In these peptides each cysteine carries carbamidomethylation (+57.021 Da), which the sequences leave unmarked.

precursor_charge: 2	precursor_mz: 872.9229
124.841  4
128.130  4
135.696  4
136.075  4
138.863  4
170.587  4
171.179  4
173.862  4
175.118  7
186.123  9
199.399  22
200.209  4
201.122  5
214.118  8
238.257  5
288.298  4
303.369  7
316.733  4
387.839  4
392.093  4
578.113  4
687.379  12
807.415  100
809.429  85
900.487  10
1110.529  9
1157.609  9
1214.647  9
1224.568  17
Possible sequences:
1. NVIGHNTSDPYCVIR, probability 90%
PTMs: only the fixed ones | Formula: C74H117N23O24S | Theoretical neutral mass: 1743.8363 Da | Precursor error: -2.9 ppm | Bond coverage: 5 of 14 | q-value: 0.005 | Source protein: C2 domain-containing protein (A0A5K4F3F5) | Precursor neutral mass: 1743.831 Da | Residues the ladder does not order: N1-V2, I3-H5, T7-D9, P10-I14
Labelled peaks:
136.075	imm Y
175.118	y1
186.123	a2
214.118	b2
807.415	y6
1110.529	y9
1224.568	y10

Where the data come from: The sample was prepared from Schistosoma mansoni. Protease: trypsin. Instrument = Q Exactive HF.